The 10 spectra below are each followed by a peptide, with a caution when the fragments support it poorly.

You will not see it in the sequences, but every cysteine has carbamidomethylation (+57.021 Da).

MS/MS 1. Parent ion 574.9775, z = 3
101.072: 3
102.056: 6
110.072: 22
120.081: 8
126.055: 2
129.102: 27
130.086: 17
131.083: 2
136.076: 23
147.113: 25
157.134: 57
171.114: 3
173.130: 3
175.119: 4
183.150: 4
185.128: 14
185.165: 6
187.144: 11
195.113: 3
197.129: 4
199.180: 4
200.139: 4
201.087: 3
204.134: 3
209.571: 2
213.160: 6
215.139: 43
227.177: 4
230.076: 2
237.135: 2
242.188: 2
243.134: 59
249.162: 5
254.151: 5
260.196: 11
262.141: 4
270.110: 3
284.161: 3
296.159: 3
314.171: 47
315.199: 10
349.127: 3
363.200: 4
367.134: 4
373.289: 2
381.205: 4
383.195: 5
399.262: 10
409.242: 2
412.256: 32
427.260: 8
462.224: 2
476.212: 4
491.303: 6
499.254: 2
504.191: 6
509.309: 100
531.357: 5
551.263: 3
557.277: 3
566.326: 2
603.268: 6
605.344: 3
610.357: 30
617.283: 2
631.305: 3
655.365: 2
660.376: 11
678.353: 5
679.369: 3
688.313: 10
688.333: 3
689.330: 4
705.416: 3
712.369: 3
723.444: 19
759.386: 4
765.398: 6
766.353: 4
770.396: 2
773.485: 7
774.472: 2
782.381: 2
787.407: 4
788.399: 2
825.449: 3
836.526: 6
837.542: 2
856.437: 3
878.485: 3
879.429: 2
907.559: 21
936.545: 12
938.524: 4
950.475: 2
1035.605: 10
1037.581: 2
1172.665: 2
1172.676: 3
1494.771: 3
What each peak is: 157.134 is a2+, 129.102 is y1-H2O+, 147.113 is y1+, 136.076 is imm. Y, 110.072 is imm. H, 130.086 is y1-NH3+, 185.128 is b2+, 936.545 is y8+, 187.144 is y3++, 260.196 is y2+, 1035.605 is y9+, 688.313 is b6+, 773.485 is y7+, 102.056 is imm. E, 504.191 is internal NDHH, 367.134 is internal NDH, 551.263 is b5+, 1172.665 is y10+, 242.188 is y2-H2O+, 655.365 is y11++
Assignment: ALNDHHVYLEGTLLK
Estimated confidence: 99%
Calculated mass: 1721.9101 Da; Mass error: +0.3 ppm; Matched intensity: 30%; Source protein: Fructose-bisphosphate aldolase B (Aldob, P00884)

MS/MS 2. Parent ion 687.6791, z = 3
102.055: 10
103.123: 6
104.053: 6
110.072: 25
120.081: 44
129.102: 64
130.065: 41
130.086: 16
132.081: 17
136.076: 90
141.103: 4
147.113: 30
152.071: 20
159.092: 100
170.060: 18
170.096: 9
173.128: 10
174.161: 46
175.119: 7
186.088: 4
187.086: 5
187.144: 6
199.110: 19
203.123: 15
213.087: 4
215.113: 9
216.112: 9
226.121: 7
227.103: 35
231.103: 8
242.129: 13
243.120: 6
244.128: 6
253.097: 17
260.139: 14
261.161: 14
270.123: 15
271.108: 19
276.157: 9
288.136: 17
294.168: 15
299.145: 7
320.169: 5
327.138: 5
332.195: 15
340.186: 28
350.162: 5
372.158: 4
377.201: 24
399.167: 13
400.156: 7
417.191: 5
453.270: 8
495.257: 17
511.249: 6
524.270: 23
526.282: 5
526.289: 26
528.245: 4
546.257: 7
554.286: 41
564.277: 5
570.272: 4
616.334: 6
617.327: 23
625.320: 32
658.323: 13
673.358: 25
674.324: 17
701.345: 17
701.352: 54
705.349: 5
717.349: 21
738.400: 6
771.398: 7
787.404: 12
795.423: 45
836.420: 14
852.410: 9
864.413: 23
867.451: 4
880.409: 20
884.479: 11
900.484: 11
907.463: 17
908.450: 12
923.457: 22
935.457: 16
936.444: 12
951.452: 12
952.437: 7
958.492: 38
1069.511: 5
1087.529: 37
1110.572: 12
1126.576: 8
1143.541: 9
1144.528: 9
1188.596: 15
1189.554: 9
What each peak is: none
Assignment: no peptide assigned

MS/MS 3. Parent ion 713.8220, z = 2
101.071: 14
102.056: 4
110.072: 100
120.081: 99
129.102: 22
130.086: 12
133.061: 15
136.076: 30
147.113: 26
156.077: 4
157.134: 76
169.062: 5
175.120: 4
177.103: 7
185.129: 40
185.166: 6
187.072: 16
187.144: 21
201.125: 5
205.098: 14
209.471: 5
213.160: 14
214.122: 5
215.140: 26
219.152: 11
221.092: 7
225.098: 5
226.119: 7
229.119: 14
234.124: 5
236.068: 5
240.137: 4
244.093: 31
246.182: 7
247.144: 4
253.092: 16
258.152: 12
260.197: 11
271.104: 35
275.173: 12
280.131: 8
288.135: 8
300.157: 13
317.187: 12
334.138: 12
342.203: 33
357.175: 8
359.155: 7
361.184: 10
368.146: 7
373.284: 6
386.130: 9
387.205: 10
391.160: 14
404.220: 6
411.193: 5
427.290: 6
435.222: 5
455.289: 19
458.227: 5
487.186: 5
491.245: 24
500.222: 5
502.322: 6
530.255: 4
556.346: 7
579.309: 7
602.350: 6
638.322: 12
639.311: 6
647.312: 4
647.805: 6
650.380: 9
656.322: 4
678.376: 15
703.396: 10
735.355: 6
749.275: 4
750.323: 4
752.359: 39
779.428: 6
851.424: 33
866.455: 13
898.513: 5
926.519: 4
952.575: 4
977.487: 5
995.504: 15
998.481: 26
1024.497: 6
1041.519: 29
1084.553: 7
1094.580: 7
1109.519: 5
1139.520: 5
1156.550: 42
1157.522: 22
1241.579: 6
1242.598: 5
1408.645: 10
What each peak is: 110.072 is imm. H, 120.081 is imm. F, 1156.550 is b10+, 271.104 is y2+, 1041.519 is b9+, 253.092 is y2-H2O+, 678.376 is b6+, 386.130 is y3+, 650.380 is a6+, 579.309 is b5+, 779.428 is b7+, 1024.497 is b9-NH3+, 1139.520 is b10-NH3+, 647.312 is b11++, 749.275 is y6+
Assignment: RGFAFVTFDDHD
Estimated confidence: 99%
Calculated mass: 1425.6313 Da; Mass error: -1.3 ppm; Matched intensity: 28%

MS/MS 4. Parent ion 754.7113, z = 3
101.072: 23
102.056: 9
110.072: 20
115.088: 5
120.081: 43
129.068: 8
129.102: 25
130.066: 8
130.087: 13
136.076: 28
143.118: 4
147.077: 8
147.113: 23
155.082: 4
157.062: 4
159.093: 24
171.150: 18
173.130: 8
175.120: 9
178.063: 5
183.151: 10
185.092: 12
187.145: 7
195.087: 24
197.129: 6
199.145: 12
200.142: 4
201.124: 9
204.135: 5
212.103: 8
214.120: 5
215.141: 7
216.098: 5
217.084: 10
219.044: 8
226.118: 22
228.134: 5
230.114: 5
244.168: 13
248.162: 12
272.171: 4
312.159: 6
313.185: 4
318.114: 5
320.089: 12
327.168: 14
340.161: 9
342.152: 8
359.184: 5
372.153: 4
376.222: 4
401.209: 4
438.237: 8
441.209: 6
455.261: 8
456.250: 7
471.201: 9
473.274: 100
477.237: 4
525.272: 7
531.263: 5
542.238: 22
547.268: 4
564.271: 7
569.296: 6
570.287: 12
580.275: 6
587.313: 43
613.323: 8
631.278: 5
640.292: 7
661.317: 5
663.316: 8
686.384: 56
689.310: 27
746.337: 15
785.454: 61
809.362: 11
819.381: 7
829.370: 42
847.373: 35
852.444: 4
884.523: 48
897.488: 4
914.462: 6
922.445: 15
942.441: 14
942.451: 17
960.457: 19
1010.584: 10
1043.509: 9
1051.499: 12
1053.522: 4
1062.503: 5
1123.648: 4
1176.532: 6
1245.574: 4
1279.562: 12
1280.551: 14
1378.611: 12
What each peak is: 473.274 is y4+, 785.454 is y7+, 686.384 is y6+, 884.523 is y8+, 120.081 is imm. F, 587.313 is y5+, 689.310 is b6+, 129.102 is y1-H2O+, 101.072 is imm. Q, 147.113 is y1+, 110.072 is imm. H, 327.168 is internal PQT, 130.087 is y1-NH3+, 1279.562 is b11+, 248.162 is y2+, 570.287 is y5-NH3+, 1378.611 is b12+, 102.056 is imm. E, 340.161 is internal NPQ, 455.261 is y4-H2O+, 456.250 is y4-NH3+, 441.209 is internal NPQT, 228.134 is y4-H2O++, 631.278 is b11-H2O++, 313.185 is internal VVN, 376.222 is y3+
Assignment: HFEAFGTLTDCVVVVNPQTK
Estimated confidence: 98%
Calculated mass: 2261.1151 Da; Mass error: -1.3 ppm; Matched intensity: 46%; Source protein: Heterogeneous nuclear ribonucleoprotein A0 (Hnrnpa0, A0ABK0LU98)

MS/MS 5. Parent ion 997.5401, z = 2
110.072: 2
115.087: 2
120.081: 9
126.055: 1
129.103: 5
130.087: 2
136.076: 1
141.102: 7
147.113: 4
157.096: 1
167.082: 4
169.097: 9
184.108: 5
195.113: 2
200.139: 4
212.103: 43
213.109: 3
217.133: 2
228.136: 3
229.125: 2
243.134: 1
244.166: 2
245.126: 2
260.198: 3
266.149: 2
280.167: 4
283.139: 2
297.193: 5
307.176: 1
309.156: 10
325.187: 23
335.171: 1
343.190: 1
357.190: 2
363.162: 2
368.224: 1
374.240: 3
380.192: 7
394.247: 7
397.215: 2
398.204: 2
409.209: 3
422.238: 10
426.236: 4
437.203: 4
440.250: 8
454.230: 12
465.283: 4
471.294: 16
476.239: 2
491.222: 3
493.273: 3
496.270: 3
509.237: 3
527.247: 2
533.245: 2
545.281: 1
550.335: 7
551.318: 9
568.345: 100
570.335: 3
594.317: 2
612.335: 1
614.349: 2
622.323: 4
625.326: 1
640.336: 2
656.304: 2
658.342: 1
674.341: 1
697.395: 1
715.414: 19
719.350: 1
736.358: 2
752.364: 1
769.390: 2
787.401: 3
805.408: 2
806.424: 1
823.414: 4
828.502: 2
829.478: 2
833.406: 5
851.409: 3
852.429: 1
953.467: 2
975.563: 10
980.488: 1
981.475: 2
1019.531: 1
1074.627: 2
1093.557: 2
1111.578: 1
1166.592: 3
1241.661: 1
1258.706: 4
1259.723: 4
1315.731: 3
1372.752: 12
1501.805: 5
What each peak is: 568.345 is y5+, 212.103 is internal PN, 325.187 is internal PNL, 715.414 is y6+, 471.294 is y4+, 454.230 is internal PNLE, 1372.752 is y13+, 975.563 is y8+, 309.156 is internal PPN, 422.238 is internal PPNI, 169.097 is b2+, 551.318 is y5-NH3+, 120.081 is imm. F, 380.192 is b4+, 141.102 is a2+, 184.108 is internal PN-CO, 1501.805 is y14+, 129.103 is y1-H2O+, 833.406 is b9+, 147.113 is y1+, 200.139 is internal NL-CO, 622.323 is b6+, 1258.706 is y11+, 465.283 is a5+, 1315.731 is y12+, 493.273 is b5+, 260.198 is y2+, 1166.592 is b12+, 228.136 is internal NL, 374.240 is y3+, 283.139 is internal APN, 1074.627 is y9+, 363.162 is b4-NH3+, 736.358 is b8+, 828.502 is y7+, 130.087 is y1-NH3+, 217.133 is internal FP-CO, 195.113 is internal PP, 266.149 is b3+, 245.126 is internal FP, 1019.531 is b11+, 243.134 is internal LE
Assignment: PAPNLEGGPSVFIFPPNIK
Estimated confidence: 99%
Calculated mass: 1993.0673 Da; Mass error: -0.8 ppm; Matched intensity: 73%

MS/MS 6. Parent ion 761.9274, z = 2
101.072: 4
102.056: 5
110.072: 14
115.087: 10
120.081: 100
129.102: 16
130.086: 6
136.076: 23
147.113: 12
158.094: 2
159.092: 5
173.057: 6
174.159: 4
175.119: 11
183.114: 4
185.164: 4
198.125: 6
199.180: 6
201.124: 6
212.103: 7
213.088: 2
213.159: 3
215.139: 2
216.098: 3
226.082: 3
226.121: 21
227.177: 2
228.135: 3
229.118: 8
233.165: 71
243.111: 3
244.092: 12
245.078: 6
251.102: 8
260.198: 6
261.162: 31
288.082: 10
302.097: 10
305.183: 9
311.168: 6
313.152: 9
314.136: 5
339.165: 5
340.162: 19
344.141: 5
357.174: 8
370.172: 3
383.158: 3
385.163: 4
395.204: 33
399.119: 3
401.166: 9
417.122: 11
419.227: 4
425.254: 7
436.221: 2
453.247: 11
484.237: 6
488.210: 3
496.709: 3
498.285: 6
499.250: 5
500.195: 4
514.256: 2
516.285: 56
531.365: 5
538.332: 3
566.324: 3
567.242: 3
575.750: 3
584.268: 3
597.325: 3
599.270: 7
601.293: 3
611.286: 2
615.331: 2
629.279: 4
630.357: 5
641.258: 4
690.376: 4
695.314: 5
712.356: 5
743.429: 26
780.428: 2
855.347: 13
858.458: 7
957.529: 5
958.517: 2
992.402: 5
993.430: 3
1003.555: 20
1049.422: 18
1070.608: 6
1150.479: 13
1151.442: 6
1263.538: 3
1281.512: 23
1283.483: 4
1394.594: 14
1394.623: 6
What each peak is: 743.429 is y7+, 226.121 is b2+, 340.162 is b3+, 129.102 is y1-H2O+, 147.113 is y1+, 453.247 is b4+, 858.458 is y8+, 425.254 is a4+, 198.125 is a2+, 1070.608 is y10+, 130.086 is y1-NH3+, 260.198 is y2+, 957.529 is y9+, 101.072 is imm. Q, 566.324 is b5+, 780.428 is b7+, 436.221 is b4-NH3+
Assignment: PQNLLVDPDTAVLK
Estimated confidence: 90%
Calculated mass: 1521.8403 Da; Mass error: -0.0 ppm; Matched intensity: 17%; Source protein: Glycogen synthase kinase-3 alpha (Gsk3a, P18265)

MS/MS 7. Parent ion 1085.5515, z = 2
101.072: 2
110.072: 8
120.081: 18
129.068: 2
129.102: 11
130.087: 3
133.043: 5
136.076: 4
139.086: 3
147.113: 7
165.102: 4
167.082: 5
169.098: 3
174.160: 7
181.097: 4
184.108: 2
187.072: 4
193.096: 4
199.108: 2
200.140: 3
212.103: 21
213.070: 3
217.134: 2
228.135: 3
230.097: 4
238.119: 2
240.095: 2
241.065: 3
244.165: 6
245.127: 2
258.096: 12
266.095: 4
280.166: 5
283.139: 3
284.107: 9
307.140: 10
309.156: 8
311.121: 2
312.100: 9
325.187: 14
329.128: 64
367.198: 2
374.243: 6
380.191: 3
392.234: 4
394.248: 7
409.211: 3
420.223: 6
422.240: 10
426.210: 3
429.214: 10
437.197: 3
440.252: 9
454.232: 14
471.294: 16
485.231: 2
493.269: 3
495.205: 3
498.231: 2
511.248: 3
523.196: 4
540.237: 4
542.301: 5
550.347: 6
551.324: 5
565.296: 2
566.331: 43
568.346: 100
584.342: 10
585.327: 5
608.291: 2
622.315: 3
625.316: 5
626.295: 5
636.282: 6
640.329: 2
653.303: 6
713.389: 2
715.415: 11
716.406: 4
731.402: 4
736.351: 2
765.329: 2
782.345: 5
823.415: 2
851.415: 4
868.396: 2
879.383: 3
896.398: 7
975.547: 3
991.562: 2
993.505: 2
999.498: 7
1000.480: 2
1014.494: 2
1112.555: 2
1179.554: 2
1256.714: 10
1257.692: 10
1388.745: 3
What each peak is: none
Assignment: no peptide assigned

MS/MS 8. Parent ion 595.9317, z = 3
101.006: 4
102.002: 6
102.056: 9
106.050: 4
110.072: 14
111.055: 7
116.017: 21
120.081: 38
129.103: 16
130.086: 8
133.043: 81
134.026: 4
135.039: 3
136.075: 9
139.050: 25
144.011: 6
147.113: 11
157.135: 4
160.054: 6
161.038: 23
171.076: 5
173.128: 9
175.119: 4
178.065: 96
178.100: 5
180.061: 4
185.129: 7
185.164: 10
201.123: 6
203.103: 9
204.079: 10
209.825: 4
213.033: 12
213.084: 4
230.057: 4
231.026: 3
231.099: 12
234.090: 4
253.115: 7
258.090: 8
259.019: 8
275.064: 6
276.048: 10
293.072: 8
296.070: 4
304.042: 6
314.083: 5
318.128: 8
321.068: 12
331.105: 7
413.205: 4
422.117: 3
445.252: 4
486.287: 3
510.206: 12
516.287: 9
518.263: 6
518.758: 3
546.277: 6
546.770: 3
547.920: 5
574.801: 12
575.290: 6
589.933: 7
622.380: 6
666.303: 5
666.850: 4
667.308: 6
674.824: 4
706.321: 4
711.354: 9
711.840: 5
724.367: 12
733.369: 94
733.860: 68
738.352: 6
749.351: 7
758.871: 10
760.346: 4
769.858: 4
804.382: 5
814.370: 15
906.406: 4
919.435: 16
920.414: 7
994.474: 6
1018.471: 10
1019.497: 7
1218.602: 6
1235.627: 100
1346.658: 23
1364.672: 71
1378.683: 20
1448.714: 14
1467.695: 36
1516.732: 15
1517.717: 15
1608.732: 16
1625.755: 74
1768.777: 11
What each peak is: 1235.627 is y10+, 733.369 is y12++, 133.043 is a1+, 1625.755 is y13+, 1364.672 is y11+, 120.081 is imm. F, 1346.658 is y11-H2O+, 919.435 is y7-NH3+, 1608.732 is y13-NH3+, 1448.714 is y12-NH3+, 321.068 is b2+, 574.801 is y9++, 724.367 is y12-H2O++, 231.099 is internal TE, 510.206 is y4+, 1018.471 is y8-NH3+, 203.103 is internal TE-CO, 173.128 is internal SL-CO, 102.056 is imm. E, 258.090 is internal PC, 318.128 is internal TES, 293.072 is a2+, 253.115 is y2+, 589.933 is p-H2O+++, 201.123 is internal SL, 518.263 is y8++, 1218.602 is y10-NH3+, 804.382 is y6-H2O+, 666.303 is y5+, 106.050 is y1+, 422.117 is b3+
Assignment: CCTESLVNRRPCFS
Estimated confidence: 99%
Calculated mass: 1784.7756 Da; Mass error: -1.3 ppm; Matched intensity: 50%

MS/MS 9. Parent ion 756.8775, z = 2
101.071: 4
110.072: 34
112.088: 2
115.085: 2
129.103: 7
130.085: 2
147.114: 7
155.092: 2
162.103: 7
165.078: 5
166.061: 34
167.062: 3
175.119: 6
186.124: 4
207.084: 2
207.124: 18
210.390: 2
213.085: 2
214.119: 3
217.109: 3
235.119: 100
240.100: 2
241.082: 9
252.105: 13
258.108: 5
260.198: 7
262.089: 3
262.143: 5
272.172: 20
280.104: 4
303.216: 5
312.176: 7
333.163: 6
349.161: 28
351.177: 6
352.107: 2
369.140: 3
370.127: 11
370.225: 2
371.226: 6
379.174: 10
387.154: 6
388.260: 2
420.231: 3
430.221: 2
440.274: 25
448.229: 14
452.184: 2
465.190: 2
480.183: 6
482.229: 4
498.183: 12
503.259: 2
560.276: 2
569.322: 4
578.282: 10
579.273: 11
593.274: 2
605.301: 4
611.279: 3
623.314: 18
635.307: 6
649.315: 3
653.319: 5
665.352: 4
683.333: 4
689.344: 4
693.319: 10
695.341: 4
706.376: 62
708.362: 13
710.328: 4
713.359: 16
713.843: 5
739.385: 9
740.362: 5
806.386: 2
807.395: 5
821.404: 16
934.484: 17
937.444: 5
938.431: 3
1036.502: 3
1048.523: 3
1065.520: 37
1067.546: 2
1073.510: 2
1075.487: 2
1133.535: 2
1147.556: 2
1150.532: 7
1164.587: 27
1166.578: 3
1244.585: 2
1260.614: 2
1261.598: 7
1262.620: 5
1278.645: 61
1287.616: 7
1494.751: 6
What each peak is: 235.119 is b2+, 706.376 is y5+, 1278.645 is y10+, 1065.520 is y8+, 110.072 is imm. H, 349.161 is b3+, 1164.587 is y9+, 440.274 is y3+, 207.124 is a2+, 934.484 is y7+, 821.404 is y6+, 448.229 is b4+, 708.362 is y11++, 579.273 is b5+, 1261.598 is y10-NH3+, 129.103 is y1-H2O+, 147.114 is y1+, 351.177 is internal HNV, 807.395 is b7+, 303.216 is y2+, 186.124 is internal NV-CO, 569.322 is y4+, 689.344 is y5-NH3+, 214.119 is internal NV, 217.109 is b2-H2O+, 1147.556 is y9-NH3+, 130.085 is y1-NH3+, 1260.614 is y10-H2O+, 430.221 is b4-H2O+, 112.088 is imm. R-NH3
Assignment: PHNVMIDHEHRK
Estimated confidence: 99%
Calculated mass: 1511.7416 Da; Mass error: -0.7 ppm; Matched intensity: 57%

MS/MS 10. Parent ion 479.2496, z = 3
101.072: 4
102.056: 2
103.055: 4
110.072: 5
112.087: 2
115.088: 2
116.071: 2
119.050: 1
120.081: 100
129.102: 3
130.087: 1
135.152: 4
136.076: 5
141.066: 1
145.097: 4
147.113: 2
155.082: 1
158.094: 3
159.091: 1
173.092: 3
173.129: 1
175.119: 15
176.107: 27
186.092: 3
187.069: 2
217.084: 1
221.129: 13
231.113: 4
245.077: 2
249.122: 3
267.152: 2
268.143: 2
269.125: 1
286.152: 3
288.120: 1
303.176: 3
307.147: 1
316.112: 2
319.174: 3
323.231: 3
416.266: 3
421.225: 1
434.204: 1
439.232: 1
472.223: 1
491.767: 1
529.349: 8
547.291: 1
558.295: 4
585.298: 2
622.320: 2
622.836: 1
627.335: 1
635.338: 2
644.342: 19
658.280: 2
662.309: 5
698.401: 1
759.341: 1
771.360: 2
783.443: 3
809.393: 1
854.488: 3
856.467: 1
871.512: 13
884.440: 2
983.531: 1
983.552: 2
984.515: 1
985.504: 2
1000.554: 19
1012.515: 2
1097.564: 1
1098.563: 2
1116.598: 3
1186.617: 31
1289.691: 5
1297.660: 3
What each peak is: 120.081 is imm. F, 1186.617 is y10+, 1000.554 is y8+, 644.342 is y11++, 175.119 is y1+, 221.129 is a2+, 871.512 is y7+, 529.349 is y4+, 231.113 is b2-H2O+, 145.097 is internal TA-CO, 558.295 is y9++, 101.072 is imm. Q, 286.152 is y2-NH3+, 158.094 is y1-NH3+, 303.176 is y2+, 249.122 is b2+, 783.443 is y6-NH3+, 854.488 is y7-NH3+, 173.092 is internal TA, 416.266 is y3+, 112.087 is imm. R-NH3, 102.056 is imm. E, 245.077 is internal DE, 1098.563 is y9-NH3+, 585.298 is y10-NH3++, 635.338 is y11-H2O++, 316.112 is internal ADE, 491.767 is y8-H2O++, 155.082 is internal TA-H2O, 1097.564 is y9-H2O+, 288.120 is internal TAD, 627.335 is y5-NH3+, 983.531 is y8-NH3+, 217.084 is internal DE-CO
Assignment: FTADEARDLIQR isolated at M+1
Estimated confidence: 99%
Calculated mass: 1433.7263 Da; Matched intensity: 70%; Source protein: Pre-mRNA-processing-splicing factor 8 (Prpf8, G3V6H2)

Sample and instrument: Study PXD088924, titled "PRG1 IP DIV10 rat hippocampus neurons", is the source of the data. Species of origin: Rattus norvegicus. The sample was digested using trypsin. Analysis was carried out on Q Exactive HF-X. These are deconvoluted peaks, so an ion of higher charge, the precursor included, can appear at its 1+ m/z.